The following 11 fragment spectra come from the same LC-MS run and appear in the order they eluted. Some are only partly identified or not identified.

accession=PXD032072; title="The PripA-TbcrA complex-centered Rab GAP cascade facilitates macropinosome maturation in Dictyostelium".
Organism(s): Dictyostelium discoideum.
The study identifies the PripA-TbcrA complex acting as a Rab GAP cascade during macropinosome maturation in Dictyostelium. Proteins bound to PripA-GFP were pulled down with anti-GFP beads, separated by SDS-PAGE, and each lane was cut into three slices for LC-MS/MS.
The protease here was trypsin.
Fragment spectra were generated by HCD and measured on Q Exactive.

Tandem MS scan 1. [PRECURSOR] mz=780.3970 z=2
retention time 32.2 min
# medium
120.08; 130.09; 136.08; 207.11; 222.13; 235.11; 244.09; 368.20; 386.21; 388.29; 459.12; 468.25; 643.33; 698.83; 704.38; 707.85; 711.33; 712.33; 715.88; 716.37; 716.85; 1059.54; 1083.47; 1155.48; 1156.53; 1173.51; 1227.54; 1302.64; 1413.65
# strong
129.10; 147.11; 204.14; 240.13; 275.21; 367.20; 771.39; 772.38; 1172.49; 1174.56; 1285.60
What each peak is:
| m/z | ion |
|---|---|
| 147.11 | y1 |
| 275.21 | y2 |
| 388.29 | y3 |
| 1059.54 | y8 |
| 1174.56 | y9 |
| 1302.64 | y10 |
| 715.88 | y11++ |
| 386.21 | b3 |
| 1172.49 | b9 |
| 1413.65 | b11 |
| 129.10 | y1-H2O |
| 130.09 | y1-NH3 |
| 1285.60 | y10-NH3 |
| 240.13 | b2-H2O |
| 368.20 | b3-H2O |
| 1155.48 | b9-NH3 |
| 698.83 | b11-NH3++ |
| 771.39 | precursor-H2O++ |
| 244.09 | int QD |
| 120.08 | F immonium |
Putative peptide: EKQDLMEFEIKK, carrying a sodium ion in place of a proton (+21.982 Da) at an undetermined site
Probability: 90%
Alternative assignments: none close

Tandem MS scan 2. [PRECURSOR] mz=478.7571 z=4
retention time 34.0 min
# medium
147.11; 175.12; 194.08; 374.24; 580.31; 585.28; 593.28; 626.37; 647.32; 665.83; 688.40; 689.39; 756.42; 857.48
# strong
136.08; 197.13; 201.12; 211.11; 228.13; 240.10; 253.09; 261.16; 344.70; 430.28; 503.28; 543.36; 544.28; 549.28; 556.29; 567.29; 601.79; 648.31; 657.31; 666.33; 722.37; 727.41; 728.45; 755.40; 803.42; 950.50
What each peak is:
| m/z | ion |
|---|---|
| 147.11 | y1 |
| 261.16 | y2 |
| 374.24 | y3 |
| 503.28 | y4 |
| 688.40 | y6 |
| 344.70 | y6++ |
| 803.42 | y7 |
| 950.50 | y8 |
| 544.28 | y9++ |
| 601.79 | y10++ |
| 665.83 | y11++ |
| 722.37 | y12++ |
| 228.13 | b2 |
| 593.28 | y10-NH3++ |
| 657.31 | y11-NH3++ |
| 211.11 | b2-NH3 |
| 666.33 | y11++ 13C |
Putative peptide: VQQLLQDHFN[+0.9840]GKELNK
Probability: 99%
Alternative assignments: none close
Cleavages seen: 12 of 15
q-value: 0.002
Residues whose order the peaks leave open: V1-Q2, Q3-L4, G11-K12

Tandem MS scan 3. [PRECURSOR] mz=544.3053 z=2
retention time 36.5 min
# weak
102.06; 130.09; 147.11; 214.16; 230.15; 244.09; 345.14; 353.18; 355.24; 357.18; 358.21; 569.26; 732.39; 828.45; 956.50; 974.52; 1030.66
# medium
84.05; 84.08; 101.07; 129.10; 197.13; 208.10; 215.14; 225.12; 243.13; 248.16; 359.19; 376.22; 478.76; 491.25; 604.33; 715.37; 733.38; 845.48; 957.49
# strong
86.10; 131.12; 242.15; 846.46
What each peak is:
| m/z | ion |
|---|---|
| 147.11 | y1 |
| 248.16 | y2 |
| 376.22 | y3 |
| 491.25 | y4 |
| 604.33 | y5 |
| 733.38 | y6 |
| 846.46 | y7 |
| 974.52 | y8 |
| 242.15 | b2 |
| 355.24 | b3 |
| 129.10 | y1-H2O |
| 130.09 | y1-NH3 |
| 230.15 | y2-H2O |
| 358.21 | y3-H2O |
| 359.19 | y3-NH3 |
| 715.37 | y6-H2O |
| 828.45 | y7-H2O |
| 956.50 | y8-H2O |
| 957.49 | y8-NH3 |
| 478.76 | y8-H2O++ |
| 225.12 | b2-NH3 |
| 214.16 | a2 |
| 215.14 | int LQ[+0.9840]-CO |
| 243.13 | int LQ[+0.9840] |
| 244.09 | int DQ |
| 345.14 | int DQT |
| 357.18 | int LDQ |
| 84.05 | Q-NH3 immonium |
| 84.08 | K-NH3 immonium |
| 86.10 | L/I immonium |
| 101.07 | Q immonium |
Putative peptide: LQLQ[+0.9840]LDQTK
Probability: 99%
Alternative assignments: none close
Cleavages seen: 8 of 8
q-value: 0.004
Residues whose order the peaks leave open: none

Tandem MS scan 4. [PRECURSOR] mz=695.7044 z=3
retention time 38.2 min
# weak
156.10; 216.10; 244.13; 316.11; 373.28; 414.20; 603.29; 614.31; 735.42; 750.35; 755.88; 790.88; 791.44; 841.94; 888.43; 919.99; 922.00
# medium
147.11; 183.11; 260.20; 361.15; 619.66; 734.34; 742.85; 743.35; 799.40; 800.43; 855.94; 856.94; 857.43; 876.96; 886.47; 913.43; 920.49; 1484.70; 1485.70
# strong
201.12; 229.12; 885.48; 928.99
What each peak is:
| m/z | ion |
|---|---|
| 147.11 | y1 |
| 260.20 | y2 |
| 373.28 | y3 |
| 735.42 | y12++ |
| 885.48 | y15++ |
| 928.99 | y16++ |
| 619.66 | y16+++ |
| 229.12 | b2 |
| 791.44 | y13-NH3++ |
| 876.96 | y15-NH3++ |
| 919.99 | y16-H2O++ |
| 201.12 | a2 |
Putative peptide: DLSGNEE[+14.0157]SKRPENLEILK
Probability: 15%
Alternative assignments: DLSGNEESKRPE[+14.0157]NLEILK 10%; DLSGNEESKRPENLE[+14.0157]ILK 10%
The fragments leave the site open.

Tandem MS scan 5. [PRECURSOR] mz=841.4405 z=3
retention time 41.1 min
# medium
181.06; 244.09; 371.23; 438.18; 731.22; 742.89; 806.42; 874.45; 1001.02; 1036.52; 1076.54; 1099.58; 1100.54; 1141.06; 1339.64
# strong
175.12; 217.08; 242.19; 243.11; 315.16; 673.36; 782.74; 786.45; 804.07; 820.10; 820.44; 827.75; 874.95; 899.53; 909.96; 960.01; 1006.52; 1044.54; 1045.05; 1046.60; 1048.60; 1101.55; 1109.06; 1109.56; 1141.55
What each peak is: none made
Putative peptide: unknown

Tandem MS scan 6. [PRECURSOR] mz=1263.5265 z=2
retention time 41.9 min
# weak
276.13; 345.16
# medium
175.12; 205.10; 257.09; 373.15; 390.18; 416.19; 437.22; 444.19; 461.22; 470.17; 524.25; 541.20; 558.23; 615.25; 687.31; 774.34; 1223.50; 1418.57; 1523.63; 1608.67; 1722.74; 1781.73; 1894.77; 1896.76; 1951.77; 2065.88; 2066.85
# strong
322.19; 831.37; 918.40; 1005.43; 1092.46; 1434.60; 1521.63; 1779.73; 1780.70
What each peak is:
| m/z | ion |
|---|---|
| 175.12 | y1 |
| 322.19 | y2 |
| 437.22 | y3 |
| 524.25 | y4 |
| 687.31 | y5 |
| 774.34 | y6 |
| 831.37 | y7 |
| 918.40 | y8 |
| 1005.43 | y9 |
| 1223.50 | y11 |
| 1608.67 | y15 |
| 1779.73 | y17 |
| 1894.77 | y18 |
| 1951.77 | y19 |
| 205.10 | b2 |
| 276.13 | b3 |
| 390.18 | b4 |
| 461.22 | b5 |
| 373.15 | b4-NH3 |
| 444.19 | b5-NH3 |
| 558.23 | b6-NH3 |
| 615.25 | b7-NH3 |
Putative peptide: FGANANGN[+0.9840]GNSSPNMSSSGSYSDFR
Probability: 90%
Alternative assignments: FGANANGNGN[+0.9840]SSPNMSSSGSYSDFR 5%
The fragments leave the site open.
Cleavages seen: 18 of 24
Residues whose order the peaks leave open: F1-G2, G9-N10, S11-N14, M15-S16

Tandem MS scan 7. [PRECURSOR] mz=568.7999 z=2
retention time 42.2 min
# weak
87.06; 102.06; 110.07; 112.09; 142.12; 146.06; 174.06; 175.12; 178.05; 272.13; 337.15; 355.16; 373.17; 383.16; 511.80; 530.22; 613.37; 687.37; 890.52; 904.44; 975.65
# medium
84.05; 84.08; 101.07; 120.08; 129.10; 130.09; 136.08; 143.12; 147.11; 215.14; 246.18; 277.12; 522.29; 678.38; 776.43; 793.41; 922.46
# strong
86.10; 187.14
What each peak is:
| m/z | ion |
|---|---|
| 147.11 | y1 |
| 246.18 | y2 |
| 522.29 | y4 |
| 678.38 | y6 |
| 793.41 | y7 |
| 922.46 | y8 |
| 215.14 | b2 |
| 129.10 | y1-H2O |
| 130.09 | y1-NH3 |
| 904.44 | y8-H2O |
| 187.14 | a2 |
| 272.13 | int DGV |
| 277.12 | int FE |
| 84.05 | E-H2O immonium |
| 84.08 | K-NH3 immonium |
| 86.10 | L/I immonium |
| 102.06 | E immonium |
| 120.08 | F immonium |
Putative peptide: TIEDGVFEVK
Probability: 99%
Alternative assignments: none close
Cleavages seen: 6 of 9
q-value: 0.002
Peptide ends: one end was not made by the enzyme
Residues whose order the peaks leave open: T1-I2, G5-V6, F7-E8

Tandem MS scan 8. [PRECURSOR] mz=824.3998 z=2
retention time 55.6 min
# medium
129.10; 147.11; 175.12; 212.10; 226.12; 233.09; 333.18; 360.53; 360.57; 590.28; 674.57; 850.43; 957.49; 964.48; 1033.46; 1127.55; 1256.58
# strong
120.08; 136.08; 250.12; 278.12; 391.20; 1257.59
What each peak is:
| m/z | ion |
|---|---|
| 147.11 | y1 |
| 333.18 | y3 |
| 590.28 | y5 |
| 850.43 | y7 |
| 964.48 | y8 |
| 1127.55 | y9 |
| 1256.58 | y10 |
| 278.12 | b2 |
| 391.20 | b3 |
| 129.10 | y1-H2O |
| 250.12 | a2 |
| 120.08 | F immonium |
| 136.08 | Y immonium |
| 1257.59 | y10 13C |
Putative peptide: NYLEYNLFEQADK with an M+1 precursor
Probability: 99%
Alternative assignments: none close
Cleavages seen: 8 of 12
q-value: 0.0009
Residues whose order the peaks leave open: N1-Y2, L7-F8, E9-Q10, A11-D12

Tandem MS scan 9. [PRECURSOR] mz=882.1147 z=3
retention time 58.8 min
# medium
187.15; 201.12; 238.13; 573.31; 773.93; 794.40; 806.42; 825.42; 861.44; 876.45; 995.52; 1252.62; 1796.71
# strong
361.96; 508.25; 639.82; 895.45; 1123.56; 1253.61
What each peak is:
| m/z | ion |
|---|---|
| 794.40 | y7 |
| 895.45 | y8 |
| 1123.56 | y10 |
| 1252.62 | y11 |
| 508.25 | b4 |
| 639.82 | b11++ |
| 201.12 | y2-NH3 |
| 573.31 | b10-H2O++ |
| 1253.61 | y11 13C |
Putative peptide: TYSRPSITKEDIEEVTSLFNDAK with an M+1 precursor
Probability: 90%
Alternative assignments: none close
Cleavages seen: 6 of 22
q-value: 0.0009
Residues whose order the peaks leave open: T1-R4, P5-D11, E14-V15, S17-K23

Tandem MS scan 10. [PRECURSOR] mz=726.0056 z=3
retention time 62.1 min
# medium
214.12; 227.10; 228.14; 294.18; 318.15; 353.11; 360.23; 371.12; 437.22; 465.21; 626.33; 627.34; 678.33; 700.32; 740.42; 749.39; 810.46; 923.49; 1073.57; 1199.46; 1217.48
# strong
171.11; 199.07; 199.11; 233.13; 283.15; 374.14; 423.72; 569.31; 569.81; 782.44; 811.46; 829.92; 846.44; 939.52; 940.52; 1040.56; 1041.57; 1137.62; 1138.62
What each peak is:
| m/z | ion |
|---|---|
| 360.23 | y3 |
| 749.39 | y6 |
| 846.44 | y7 |
| 423.72 | y7++ |
| 1073.57 | y9 |
| 1217.48 | b11 |
| 782.44 | y7-CH4SO |
| 371.12 | b4-H2O |
| 1199.46 | b11-H2O |
| 318.15 | int PYG |
| 374.14 | int PEM[+15.9949] |
| 465.21 | int PYGF |
| 678.33 | int PYGFVN |
Putative peptide: EGDSEPYGFVNLPEM[+15.9949]INVK, carrying a sodium ion in place of a proton (+21.982 Da) at an undetermined site
Probability: 40%
Alternative assignments: none close

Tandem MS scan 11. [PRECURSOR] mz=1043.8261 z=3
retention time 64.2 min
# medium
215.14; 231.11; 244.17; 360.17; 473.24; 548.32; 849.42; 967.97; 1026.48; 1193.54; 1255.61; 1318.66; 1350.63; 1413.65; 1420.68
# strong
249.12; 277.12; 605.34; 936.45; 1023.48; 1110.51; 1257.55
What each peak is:
| m/z | ion |
|---|---|
| 548.32 | y4 |
| 605.34 | y5 |
| 849.42 | y7 |
| 936.45 | y8 |
| 1023.48 | y9 |
| 1110.51 | y10 |
| 1257.55 | y11 |
| 1413.65 | y13 |
| 277.12 | b2 |
| 1193.54 | y11-CH4SO |
| 1420.68 | y14-CH4SO |
| 473.24 | b4-H2O |
| 249.12 | a2 |
| 215.14 | int IT |
Putative peptide: EFITADQSWSHLDIAGVM[+15.9949]SSSEDGPYIR with an M+2 precursor
Probability: 90%
Alternative assignments: none close
Cleavages seen: 9 of 27
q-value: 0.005
Residues whose order the peaks leave open: E1-F2, I3-A15, G16-V17, E22-D23, P25-R28